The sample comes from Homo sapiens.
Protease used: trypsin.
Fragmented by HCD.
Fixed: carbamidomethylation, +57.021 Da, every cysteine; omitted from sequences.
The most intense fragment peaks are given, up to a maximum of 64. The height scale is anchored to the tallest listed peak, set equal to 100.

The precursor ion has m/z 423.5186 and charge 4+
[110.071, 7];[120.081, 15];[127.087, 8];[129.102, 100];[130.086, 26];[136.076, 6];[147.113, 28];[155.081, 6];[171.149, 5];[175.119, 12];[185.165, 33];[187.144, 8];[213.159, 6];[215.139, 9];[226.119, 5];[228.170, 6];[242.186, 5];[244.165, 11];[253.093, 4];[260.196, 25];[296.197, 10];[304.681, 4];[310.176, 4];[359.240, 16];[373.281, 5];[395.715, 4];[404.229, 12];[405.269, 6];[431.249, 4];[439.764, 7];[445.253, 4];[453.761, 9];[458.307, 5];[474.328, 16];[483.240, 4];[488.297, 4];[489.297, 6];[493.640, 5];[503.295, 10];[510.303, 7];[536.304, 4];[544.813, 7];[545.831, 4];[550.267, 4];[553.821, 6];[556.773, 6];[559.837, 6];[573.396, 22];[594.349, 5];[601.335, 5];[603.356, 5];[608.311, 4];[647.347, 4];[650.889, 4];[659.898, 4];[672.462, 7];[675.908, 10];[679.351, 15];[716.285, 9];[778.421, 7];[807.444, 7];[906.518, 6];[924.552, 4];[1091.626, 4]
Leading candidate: IVKANKLDHVVTIIK, 99%
Calculated mass: 1690.0505 Da; Explained intensity: 54%; Protein: Protein arginine N-methyltransferase 1 (PRMT1, Q99873); Position in protein: 129-143; Residues whose order the peaks leave open: I1-V2, A4-L7
Annotated peaks: {"y(1)-H2O": 129.102, "a(2)": 185.165, "y(1)": 147.113, "y(1)-NH3": 130.086, "y(2)": 260.196, "y(5)": 573.396, "y(4)": 474.328, "y(12)(2+)": 675.908, "y(3)(2+)": 187.144, "b(9)(2+)": 510.303, "y(6)": 672.462, "imm(H)": 110.071, "b(2)": 213.159, "y(7)(2+)": 405.269, "b(10)(2+)": 559.837, "y(2)-H2O": 242.186, "y(13)(3+)": 493.640, "y(3)": 373.281, "b(12)-H2O(2+)": 650.889, "y(8)": 924.552, "b(12)(2+)": 659.898}